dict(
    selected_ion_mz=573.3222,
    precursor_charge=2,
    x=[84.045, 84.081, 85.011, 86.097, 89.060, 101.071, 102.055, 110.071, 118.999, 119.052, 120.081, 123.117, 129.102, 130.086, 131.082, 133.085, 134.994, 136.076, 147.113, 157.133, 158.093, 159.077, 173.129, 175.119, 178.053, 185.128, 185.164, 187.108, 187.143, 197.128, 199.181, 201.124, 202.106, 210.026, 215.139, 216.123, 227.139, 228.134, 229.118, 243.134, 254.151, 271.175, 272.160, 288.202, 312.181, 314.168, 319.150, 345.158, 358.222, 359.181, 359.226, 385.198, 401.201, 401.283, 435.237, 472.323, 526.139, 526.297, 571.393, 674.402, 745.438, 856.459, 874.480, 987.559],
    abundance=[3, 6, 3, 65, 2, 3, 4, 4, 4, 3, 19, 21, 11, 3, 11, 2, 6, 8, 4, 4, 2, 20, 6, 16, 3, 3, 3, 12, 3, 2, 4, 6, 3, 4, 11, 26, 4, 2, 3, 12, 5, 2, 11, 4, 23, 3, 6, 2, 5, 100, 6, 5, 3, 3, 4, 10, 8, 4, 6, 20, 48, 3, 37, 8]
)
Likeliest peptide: SALEACVAILR (confidence 0.99)
Formula: C49H88N14O15S
Precursor mass error: +2.1 ppm
Share of listed intensity explained: 48%
Bond coverage: 9 of 10
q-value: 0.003
Source protein: T-complex protein 1 subunit alpha (TCP1, P12612)
Location: 530-540
Species: Saccharomyces cerevisiae
Observed mass: 1144.630 Da
Residues whose order the peaks leave open: S1-A2
Annotation: E-H2O immonium at 84.045, L/I immonium at 86.097, E immonium at 102.055, a2 at 131.082, AL-CO internal at 157.133, y1-NH3 at 158.093, b2 at 159.077, y1 at 175.119, AL internal at 185.128, LE-CO internal at 215.139, LE internal at 243.134, b3-H2O at 254.151, y2-NH3 at 271.175, b3 at 272.160, y2 at 288.202, ALE internal at 314.168, ACVA internal at 345.158, b4 at 401.201, y3 at 401.283, y4 at 472.323, y5 at 571.393, y6 at 674.402, y7 at 745.438, y8-H2O at 856.459, y8 at 874.480, y9 at 987.559

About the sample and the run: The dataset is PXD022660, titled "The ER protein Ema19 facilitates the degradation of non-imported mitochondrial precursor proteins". Species in the dataset: Chlamydomonas reinhardtii and Saccharomyces cerevisiae. Sample details: material: cell lysate; medium: full medium with 2% glucose; extract: GFP-Trap co-immunoprecipitation, on-bead tryptic digest. Digestion protease: trypsin. MS/MS acquired on Q Exactive HF. Multiply charged fragments may be listed at their singly charged m/z, since the data were charge-deconvoluted.